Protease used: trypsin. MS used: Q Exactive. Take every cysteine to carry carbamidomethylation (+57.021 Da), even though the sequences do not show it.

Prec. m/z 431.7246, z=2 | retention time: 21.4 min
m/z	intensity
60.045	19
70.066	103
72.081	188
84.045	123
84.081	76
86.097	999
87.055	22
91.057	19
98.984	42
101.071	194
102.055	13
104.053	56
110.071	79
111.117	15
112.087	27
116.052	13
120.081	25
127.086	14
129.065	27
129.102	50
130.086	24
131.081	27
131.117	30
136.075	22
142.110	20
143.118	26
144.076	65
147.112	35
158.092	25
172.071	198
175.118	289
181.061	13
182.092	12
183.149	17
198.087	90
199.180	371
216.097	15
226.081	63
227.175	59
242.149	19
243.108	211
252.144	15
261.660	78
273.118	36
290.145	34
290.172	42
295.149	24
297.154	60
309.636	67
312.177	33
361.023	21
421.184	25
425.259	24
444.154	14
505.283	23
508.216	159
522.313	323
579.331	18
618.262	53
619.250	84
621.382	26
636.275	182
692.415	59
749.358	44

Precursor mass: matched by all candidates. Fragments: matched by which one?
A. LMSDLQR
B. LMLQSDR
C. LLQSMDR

C, i.e. LLQSMDR.

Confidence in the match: very high, 99%
Ion assignments:
- immonium S, 60.045
- immonium Q-NH3, 84.045
- immonium L/I, 86.097
- immonium Q, 101.071
- immonium M, 104.053
- immonium R-NH3, 112.087
- y1-NH3, 158.092
- y1, 175.118
- internal QS-H2O, 198.087
- a2, 199.180
- internal QS, 216.097
- b2, 227.175
- internal LQ, 242.149
- y2-NH3, 273.118
- y2, 290.145
- y5-H2O++, 309.636
- y3, 421.184
- y4, 508.216
- y5-H2O, 618.262
- y5-NH3, 619.250
- y5, 636.275
- y6, 749.358